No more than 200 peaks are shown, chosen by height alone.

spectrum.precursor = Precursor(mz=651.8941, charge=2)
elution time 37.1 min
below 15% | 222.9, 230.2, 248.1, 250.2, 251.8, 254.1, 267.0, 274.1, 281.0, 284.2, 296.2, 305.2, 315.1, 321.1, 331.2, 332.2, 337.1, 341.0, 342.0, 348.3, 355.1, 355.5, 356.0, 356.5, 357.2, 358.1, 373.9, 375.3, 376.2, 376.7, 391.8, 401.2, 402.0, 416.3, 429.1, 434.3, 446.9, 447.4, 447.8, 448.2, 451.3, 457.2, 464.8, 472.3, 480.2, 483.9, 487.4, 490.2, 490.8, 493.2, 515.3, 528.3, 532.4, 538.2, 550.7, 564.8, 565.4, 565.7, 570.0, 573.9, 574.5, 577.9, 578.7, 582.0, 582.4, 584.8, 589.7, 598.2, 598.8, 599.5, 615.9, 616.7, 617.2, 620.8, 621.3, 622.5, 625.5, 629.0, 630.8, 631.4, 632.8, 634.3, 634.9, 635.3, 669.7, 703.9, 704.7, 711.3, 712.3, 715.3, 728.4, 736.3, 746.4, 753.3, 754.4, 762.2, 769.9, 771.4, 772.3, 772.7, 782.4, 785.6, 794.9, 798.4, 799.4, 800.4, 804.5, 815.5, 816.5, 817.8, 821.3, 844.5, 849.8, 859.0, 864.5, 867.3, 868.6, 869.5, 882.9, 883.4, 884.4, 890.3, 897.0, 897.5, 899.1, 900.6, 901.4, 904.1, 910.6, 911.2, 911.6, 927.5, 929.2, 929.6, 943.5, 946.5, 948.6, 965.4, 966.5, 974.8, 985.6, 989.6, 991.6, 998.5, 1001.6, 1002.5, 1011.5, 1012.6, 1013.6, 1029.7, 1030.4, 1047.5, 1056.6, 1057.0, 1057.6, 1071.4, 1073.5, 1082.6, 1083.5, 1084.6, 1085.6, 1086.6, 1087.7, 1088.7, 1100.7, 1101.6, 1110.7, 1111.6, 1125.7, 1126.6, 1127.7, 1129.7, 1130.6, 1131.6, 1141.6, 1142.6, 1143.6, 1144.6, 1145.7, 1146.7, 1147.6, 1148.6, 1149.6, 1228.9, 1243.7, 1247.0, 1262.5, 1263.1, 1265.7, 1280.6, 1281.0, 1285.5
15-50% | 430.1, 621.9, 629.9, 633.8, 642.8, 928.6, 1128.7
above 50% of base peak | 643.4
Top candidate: (+304.21)-ARPVAETVR
Conf.: 0.99
Not ruled out: none in contention
Chemical formula: C50[13C]7H100N16[15N]2O16; Calculated mass: 1301.7740 Da; Bond coverage: 4 of 8; From protein: Putative reductase (KY5_2208, A0A291Q6T4); Protein positions: 287-295; Protein's organism: Streptomyces formicae; Precursor neutral mass: 1301.774 Da; Stretches of unproven order: A1-R2, P3-E6
Peak assignments: 1128.7 is b8, 928.6 is b6, 642.8 is precursor-18^2+, 375.3 is y3, 771.4 is y7, 532.4 is b2, 1129.7 is b8 13C, 1100.7 is a8, 1029.7 is b7, 772.3 is y7 13C

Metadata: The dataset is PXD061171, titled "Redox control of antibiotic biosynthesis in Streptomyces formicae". The biological material was derived from Streptomyces formicae. Conditions of this sample: material: whole-cell biomass; medium: SFM agar; time: 5 days growth. Proteolytic enzyme: trypsin. The instrument in this experiment was Orbitrap Eclipse; ions were fragmented by CID. The fragment scans are low resolution (about ±0.5 m/z).